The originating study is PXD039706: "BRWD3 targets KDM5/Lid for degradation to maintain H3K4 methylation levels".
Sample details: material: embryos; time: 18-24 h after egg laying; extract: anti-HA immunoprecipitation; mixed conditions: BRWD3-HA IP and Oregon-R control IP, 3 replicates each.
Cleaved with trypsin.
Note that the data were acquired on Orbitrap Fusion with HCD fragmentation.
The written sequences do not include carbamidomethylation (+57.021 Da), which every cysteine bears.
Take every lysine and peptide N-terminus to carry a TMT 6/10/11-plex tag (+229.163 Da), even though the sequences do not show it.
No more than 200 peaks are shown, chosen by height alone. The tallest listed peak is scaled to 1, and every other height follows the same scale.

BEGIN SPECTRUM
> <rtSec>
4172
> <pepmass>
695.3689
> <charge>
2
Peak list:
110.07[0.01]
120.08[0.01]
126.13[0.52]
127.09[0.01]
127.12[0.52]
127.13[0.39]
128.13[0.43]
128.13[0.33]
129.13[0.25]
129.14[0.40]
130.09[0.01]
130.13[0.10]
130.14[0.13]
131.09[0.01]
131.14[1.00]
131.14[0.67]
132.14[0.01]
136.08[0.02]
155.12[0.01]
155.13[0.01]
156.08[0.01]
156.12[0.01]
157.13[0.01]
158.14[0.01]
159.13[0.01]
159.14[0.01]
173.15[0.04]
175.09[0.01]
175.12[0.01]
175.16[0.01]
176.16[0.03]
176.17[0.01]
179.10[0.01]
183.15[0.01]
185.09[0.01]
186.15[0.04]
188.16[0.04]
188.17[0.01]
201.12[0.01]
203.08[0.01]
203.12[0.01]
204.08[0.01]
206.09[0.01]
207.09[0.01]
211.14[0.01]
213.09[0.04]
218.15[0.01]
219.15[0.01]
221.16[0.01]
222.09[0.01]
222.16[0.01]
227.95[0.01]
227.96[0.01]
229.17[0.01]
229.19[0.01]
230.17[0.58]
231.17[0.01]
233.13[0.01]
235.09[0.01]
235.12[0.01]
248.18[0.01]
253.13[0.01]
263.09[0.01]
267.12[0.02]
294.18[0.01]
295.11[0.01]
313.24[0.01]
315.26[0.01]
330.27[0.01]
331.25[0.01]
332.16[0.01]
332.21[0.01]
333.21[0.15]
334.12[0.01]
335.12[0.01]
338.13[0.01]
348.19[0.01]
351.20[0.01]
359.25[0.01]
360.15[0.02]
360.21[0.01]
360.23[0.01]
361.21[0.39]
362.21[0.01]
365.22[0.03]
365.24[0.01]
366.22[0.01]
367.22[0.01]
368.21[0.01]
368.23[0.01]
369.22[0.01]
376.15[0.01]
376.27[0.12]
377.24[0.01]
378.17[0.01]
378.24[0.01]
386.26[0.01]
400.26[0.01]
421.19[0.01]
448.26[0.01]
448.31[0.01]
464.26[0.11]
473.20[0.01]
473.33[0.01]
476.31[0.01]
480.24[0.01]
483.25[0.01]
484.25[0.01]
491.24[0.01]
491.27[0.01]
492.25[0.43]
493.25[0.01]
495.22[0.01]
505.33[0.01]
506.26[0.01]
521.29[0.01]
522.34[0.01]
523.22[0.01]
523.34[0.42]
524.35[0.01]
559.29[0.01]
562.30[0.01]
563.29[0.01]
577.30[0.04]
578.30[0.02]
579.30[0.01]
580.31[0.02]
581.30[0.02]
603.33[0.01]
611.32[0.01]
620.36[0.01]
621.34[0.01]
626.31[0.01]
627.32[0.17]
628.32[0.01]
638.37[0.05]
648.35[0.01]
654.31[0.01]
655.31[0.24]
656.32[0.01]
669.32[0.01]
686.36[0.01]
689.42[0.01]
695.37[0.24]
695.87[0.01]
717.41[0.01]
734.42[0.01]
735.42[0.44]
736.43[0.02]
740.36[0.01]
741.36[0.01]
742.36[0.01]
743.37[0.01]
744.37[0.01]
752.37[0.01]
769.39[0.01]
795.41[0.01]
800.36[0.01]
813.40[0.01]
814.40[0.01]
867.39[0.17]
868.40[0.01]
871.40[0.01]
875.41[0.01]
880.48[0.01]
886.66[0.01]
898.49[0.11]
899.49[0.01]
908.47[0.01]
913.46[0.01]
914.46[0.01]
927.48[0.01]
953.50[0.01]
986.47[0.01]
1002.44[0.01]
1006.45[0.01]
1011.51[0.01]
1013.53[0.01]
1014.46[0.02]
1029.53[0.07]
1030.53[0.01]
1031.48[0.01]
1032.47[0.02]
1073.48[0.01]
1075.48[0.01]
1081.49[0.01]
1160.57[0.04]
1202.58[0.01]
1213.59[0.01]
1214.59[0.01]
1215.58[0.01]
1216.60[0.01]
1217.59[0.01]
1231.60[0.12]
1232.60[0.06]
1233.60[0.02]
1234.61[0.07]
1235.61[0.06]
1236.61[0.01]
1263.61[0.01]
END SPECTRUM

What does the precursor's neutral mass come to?
1388.723 Da = 2 × (m/z − 1.00728).

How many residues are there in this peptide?
Residue count: 7.

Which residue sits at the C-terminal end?
Lysine, K.

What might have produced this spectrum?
{"MMYPDFK": 0.99}

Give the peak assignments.
| m/z | ion |
|---|---|
| 120.08 | immonium F |
| 126.13 | reporter |
| 127.12 | reporter |
| 127.13 | reporter |
| 128.13 | reporter |
| 128.13 | reporter |
| 129.13 | reporter |
| 129.14 | reporter |
| 130.13 | reporter |
| 130.14 | reporter |
| 131.14 | reporter |
| 131.14 | reporter |
| 132.14 | reporter 13C |
| 136.08 | immonium Y |
| 185.09 | PD-CO internal |
| 213.09 | PD internal |
| 230.17 | tag ion |
| 231.17 | tag ion 13C |
| 267.12 | MY-CO internal |
| 295.11 | MY internal |
| 333.21 | a1 |
| 359.25 | y1-NH3 |
| 360.15 | PDF internal |
| 361.21 | b1 |
| 362.21 | b1 13C |
| 368.21 | y4 2+ |
| 376.15 | YPD internal |
| 376.27 | y1 |
| 464.26 | a2 |
| 492.25 | b2 |
| 493.25 | b2 13C |
| 505.33 | y2-H2O |
| 506.26 | y6-H2O 2+ |
| 523.22 | YPDF internal |
| 523.34 | y2 |
| 524.35 | y2 13C |
| 620.36 | y3-H2O |
| 621.34 | y3-NH3 |
| 627.32 | a3 |
| 628.32 | a3 13C |
| 638.37 | y3 |
| 655.31 | b3 |
| 656.32 | b3 13C |
| 686.36 | precursor-H2O 2+ |
| 695.37 | precursor 2+ |
| 695.87 | precursor 2+ 13C |
| 717.41 | y4-H2O |
| 735.42 | y4 |
| 736.43 | y4 13C |
| 752.37 | b4 |
| 867.39 | b5 |
| 868.40 | b5 13C |
| 880.48 | y5-H2O |
| 898.49 | y5 |
| 899.49 | y5 13C |
| 986.47 | a6 |
| 1011.51 | y6-H2O |
| 1014.46 | b6 |
| 1029.53 | y6 |
| 1030.53 | y6 13C |

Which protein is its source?
Myosin heavy chain, muscle (Mhc, P05661), residues 714 to 720 (shared; other genes: 2).

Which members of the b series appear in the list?
b1, b2, b3, b4, b5 and b6.

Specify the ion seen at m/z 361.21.
It is b1 at m/z 361.21: the first residue (M), charge 1+.